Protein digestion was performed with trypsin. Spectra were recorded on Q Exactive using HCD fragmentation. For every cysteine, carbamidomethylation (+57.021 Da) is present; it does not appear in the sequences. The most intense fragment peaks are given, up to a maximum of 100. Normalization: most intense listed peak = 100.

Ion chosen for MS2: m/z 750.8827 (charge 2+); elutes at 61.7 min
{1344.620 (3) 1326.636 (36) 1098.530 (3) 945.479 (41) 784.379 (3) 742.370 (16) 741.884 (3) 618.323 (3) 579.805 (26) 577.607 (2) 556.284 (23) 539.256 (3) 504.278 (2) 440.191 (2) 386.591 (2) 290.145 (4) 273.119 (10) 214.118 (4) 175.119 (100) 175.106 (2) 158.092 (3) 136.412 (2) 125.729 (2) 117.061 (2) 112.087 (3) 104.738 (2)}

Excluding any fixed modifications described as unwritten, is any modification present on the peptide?
Negative.

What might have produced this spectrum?
  VNEGRPMVNTIDR [confident, 99%]

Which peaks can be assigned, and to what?
mz,ion
112.09,Imm-R-NH3
158.09,y1-NH3
175.12,y1
214.12,b2
273.12,y2-NH3
290.15,y2
504.28,y4
539.26,b5-NH3
556.28,b5
579.81,y10^2
618.32,y5
741.88,precursor-H2O^2
742.37,precursor-NH3^2
784.38,b7
945.48,y8
1098.53,b10
1326.64,b12

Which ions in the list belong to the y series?
y1, y2, y4, y5, y8 and y10.